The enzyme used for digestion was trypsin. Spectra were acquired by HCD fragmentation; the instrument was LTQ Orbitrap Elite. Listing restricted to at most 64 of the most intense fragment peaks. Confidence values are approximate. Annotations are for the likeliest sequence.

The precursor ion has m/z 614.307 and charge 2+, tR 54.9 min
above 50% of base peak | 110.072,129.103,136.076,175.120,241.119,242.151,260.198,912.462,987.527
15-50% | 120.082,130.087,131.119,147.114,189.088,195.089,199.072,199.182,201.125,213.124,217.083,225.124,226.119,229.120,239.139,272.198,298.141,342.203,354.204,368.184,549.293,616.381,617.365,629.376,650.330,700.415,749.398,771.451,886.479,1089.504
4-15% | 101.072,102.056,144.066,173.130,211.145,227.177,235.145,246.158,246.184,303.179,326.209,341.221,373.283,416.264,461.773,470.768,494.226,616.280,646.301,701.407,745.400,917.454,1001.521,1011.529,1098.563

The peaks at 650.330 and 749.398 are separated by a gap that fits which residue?
The step is 99.068; valine (V) has residue mass 99.068 and matches it.

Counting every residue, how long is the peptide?
Number of residues: 10.

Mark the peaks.
y4	494.226
y5 +R	650.330
y6 +V	749.398
y7 +Y	912.462
y8 +V	1011.529
b2 +DT	217.083
b2-H2O	199.072
b3-H2O	298.141
a2	189.088
immonium Q	101.072
immonium Y	136.076

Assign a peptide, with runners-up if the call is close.
* DTVYVRPQSY	0.99